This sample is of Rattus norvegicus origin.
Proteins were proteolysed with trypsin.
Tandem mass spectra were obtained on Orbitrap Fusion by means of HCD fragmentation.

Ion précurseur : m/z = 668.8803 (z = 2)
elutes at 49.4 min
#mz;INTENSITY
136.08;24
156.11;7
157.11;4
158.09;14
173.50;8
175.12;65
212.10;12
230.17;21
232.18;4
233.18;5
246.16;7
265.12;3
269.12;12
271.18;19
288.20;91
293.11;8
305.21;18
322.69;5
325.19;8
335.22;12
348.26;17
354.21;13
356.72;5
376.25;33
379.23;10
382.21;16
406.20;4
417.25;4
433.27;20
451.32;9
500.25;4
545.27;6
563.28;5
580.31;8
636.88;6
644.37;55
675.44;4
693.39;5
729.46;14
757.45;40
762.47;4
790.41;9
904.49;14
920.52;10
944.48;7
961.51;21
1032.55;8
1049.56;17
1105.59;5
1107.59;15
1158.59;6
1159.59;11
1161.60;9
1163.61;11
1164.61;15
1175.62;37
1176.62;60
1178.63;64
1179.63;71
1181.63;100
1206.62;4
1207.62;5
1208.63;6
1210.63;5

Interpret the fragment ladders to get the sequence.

The neutral mass is 1335.746 Da for the 2+ precursor at m/z 668.8803.

Take water plus a proton (19.018) as the start and read the y series from the C-terminus:
y1 175.12: +156.10 = R
y2 288.20: +113.08 = L/I
y3 417.25: +129.05 = E
y4 580.31: +163.06 = Y
y5 693.39: +113.08 = L/I
y7 904.49: +211.10 = tentatively N + P, order unknown
y8 961.51: +57.02 = G
Between the last y ion and the whole peptide (MH+): 375.24 = A with the terminal +304.21

Take a proton (1.007) as the start and read the b series from the N-terminus:
b1 376.25: +375.24 = A with the terminal +304.21
b2 433.27: +57.02 = G
b4 644.37: +211.10 = tentatively N + P, order unknown
b5 757.45: +113.08 = L/I
b6 920.52: +163.07 = Y
b7 1049.56: +129.04 = E
Final b -> MH+ less water: 269.18 = tentatively L/I + R, order unknown

Putting the steps together: (tmtpro)-AG{211.10}LYELR. This is not a full sequence. Leu and Ile weigh the same, so both are written L.

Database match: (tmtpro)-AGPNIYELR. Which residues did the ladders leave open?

Gap 211.10 -> PN (211.096)
The whole peptide comes to 1335.747 Da, against 1335.746 measured.

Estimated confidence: secure, 99%
Peak assignments: {"imm(Y)": 136.08, "y1-18": 157.11, "y1-17": 158.09, "y1": 175.12, "PN internal": 212.10, "YE-28 internal": 265.12, "GPN internal": 269.12, "y2-17": 271.18, "y2": 288.20, "YE internal": 293.11, "whole tag": 305.21, "PNI internal": 325.19, "a1": 348.26, "b1": 376.25, "GPNI internal": 382.21, "IYE internal": 406.20, "y3": 417.25, "b2": 433.27, "y4-17": 563.28, "y4": 580.31, "b4": 644.37, "y5": 693.39, "a5": 729.46, "b5": 757.45, "y6-17": 790.41, "y7": 904.49, "b6": 920.52, "y8-17": 944.48, "y8": 961.51, "b7": 1049.56}